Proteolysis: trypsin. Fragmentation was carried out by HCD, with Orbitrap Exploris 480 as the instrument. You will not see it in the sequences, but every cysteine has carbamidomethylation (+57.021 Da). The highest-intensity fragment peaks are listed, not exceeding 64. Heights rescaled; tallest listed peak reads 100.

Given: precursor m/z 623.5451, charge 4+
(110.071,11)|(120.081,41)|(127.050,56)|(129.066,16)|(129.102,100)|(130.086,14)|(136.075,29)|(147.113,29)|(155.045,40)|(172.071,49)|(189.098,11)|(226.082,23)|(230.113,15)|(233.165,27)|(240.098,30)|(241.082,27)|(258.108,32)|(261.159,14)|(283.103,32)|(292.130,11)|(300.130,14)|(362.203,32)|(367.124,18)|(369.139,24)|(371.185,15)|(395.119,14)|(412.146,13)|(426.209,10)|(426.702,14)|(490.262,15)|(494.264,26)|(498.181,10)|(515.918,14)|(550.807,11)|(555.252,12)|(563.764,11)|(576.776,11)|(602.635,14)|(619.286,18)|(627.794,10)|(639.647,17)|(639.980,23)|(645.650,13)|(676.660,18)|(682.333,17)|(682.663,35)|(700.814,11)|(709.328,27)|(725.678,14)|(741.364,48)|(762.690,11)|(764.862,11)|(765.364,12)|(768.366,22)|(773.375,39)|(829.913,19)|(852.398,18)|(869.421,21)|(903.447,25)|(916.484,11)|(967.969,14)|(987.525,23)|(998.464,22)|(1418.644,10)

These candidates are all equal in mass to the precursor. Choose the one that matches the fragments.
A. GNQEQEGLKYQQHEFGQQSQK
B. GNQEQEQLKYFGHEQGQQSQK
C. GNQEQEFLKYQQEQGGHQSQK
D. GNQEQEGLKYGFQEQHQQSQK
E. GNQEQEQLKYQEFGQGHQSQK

Final answer: C, GNQEQEFLKYQQEQGGHQSQK. In terms of matched b and y ions, the counts are 9 for A, 10 for B, 19 for C, 9 for D and 10 for E.

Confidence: very strong, 99%
Marked peaks: 129.102 = y1-H2O; 172.071 = b2; 741.364 = y7; 120.081 = Imm-F; 155.045 = b2-NH3; 773.375 = y13++; 283.103 = b3-NH3; 362.203 = y3; 258.108 = QE internal; 240.098 = QE-H2O internal; 147.113 = y1; 136.075 = Imm-Y; 709.328 = y12++; 233.165 = FL-CO internal; 903.447 = y15++; 998.464 = y9; 869.421 = y8; 829.913 = y14++; 852.398 = y8-NH3; 490.262 = y4; 371.185 = y7++; 230.113 = QE-CO internal; 515.918 = y13+++; 602.635 = y15+++; 300.130 = b3; 130.086 = y1-NH3; 967.969 = y16++; 426.702 = y8-NH3++; 261.159 = FL internal; 412.146 = b4-NH3; 645.650 = y16+++; 765.364 = y13-NH3++ isotope; 555.252 = y10-NH3++; 292.130 = YQ internal; 563.764 = y10++; 700.814 = y12-NH3++; 764.862 = y13-NH3++; 110.071 = Imm-H; 426.209 = y8-H2O++; 627.794 = y11++